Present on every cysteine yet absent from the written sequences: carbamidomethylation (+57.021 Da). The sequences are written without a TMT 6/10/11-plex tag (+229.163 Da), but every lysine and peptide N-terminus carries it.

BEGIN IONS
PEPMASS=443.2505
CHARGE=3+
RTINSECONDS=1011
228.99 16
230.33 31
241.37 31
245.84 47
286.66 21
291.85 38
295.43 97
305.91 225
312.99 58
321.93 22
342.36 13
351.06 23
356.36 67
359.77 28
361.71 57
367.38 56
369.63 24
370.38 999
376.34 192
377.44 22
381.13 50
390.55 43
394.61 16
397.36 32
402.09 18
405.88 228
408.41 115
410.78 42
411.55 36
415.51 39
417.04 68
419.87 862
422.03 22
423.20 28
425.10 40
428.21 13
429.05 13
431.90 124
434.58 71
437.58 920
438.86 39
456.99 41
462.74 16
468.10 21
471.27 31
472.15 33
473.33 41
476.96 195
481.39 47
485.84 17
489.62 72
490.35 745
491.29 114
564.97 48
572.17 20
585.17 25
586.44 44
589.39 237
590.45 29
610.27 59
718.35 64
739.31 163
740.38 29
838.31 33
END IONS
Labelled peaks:
* 376.34 = y1 +K
* 490.35 = y2 +N
* 589.39 = y3 +V
* 295.43 = y3^2+
* 718.35 = y4 +E
* 359.77 = y4^2+
* 367.38 = b1 +H
* 610.27 = b3 +NE
* 305.91 = b3^2+
* 739.31 = b4 +E
* 370.38 = b4^2+
* 838.31 = b5 +V
* 419.87 = b5^2+
* 476.96 = b6^2+ +N
* 437.58 = parent-18^3+
* 377.44 = y1 isotope
* 491.29 = y2 isotope
* 590.45 = y3 isotope
* 740.38 = b4 isotope
Best hit: HNEEVNK (0.99)
Molecular formula: C51[13C]8H96N14[15N]2O18 | Matched intensity: 72% | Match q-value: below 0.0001 | Source protein: Chromosome alignment-maintaining phosphoprotein 1 (Champ1, Q8K327) | Precursor neutral mass: 1326.730 Da

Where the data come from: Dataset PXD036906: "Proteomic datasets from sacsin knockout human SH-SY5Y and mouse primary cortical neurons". The sample was obtained from Mus musculus. Proteins were proteolysed with trypsin. Precursor fragmentation: CID. MS2 resolution: low (0.5 m/z tolerance).